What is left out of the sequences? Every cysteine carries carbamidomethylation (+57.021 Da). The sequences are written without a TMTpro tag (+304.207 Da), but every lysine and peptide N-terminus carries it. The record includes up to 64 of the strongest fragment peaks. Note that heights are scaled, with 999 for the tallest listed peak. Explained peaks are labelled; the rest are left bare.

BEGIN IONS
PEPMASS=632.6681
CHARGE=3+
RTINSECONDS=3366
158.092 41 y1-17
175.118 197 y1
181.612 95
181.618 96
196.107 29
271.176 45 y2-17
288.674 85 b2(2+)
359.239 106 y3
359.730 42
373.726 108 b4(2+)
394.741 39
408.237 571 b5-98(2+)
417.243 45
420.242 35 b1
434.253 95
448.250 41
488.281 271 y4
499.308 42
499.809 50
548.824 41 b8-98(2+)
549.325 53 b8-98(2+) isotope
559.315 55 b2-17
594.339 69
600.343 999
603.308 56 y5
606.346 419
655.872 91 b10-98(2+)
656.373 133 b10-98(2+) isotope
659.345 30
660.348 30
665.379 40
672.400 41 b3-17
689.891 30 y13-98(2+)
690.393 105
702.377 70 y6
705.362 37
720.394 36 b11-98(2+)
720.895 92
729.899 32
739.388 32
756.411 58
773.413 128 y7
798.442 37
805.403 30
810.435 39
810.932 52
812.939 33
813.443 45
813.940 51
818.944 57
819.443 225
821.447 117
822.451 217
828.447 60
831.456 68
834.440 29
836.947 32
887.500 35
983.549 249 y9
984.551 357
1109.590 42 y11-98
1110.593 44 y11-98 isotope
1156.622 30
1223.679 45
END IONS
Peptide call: DRLGS(ph)PLAVDEALR, 99%
Modifications: phosphorylation on S5
Bond coverage: 10 of 13
Species: Homo sapiens
Observed mass: 1894.982 Da

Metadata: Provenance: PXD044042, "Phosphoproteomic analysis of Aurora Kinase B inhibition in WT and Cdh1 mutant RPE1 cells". The sample under study is from Homo sapiens. Recorded for this sample: strain: RPE1; material: cells; tmt mix: wild type and Cdh1 mutant, barasertib and untreated. Digest: trypsin. Instrument = Orbitrap Eclipse; fragmentation = HCD.